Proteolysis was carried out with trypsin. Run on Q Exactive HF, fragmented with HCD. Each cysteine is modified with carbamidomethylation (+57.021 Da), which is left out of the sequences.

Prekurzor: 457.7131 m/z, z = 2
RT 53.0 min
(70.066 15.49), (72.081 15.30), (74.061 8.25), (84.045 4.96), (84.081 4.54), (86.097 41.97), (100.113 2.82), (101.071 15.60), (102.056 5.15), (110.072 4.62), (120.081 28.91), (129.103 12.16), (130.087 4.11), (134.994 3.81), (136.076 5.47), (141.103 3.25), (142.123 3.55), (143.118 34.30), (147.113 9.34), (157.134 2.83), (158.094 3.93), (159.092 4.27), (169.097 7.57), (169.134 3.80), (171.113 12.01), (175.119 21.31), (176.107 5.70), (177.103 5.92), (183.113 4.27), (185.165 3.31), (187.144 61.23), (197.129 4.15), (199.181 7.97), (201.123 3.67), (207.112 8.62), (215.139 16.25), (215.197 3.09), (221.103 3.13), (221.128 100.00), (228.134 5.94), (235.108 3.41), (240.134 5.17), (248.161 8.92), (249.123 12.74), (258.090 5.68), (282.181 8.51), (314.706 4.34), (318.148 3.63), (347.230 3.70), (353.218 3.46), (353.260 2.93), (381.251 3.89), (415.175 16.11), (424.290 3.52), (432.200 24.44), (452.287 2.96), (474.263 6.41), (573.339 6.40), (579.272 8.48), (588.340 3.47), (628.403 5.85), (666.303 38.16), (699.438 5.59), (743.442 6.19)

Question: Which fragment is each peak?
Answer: [(175.119, "y1"), (432.200, "y3"), (579.272, "y4"), (666.303, "y5"), (249.123, "b2"), (158.094, "y1-NH3"), (415.175, "y3-NH3"), (318.148, "b3-H2O"), (74.061, "a1"), (221.128, "a2"), (70.066, "Imm-P"), (120.081, "Imm-F")]

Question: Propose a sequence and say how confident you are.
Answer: TFSFPCR (very likely, 90%)

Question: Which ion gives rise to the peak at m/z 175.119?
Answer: m/z 175.119: y1, the last residue (R), charge 1+.

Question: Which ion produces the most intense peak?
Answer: The signal at m/z 221.128 corresponds to a2, namely the first 2 residues (TF), charge 1+, minus CO.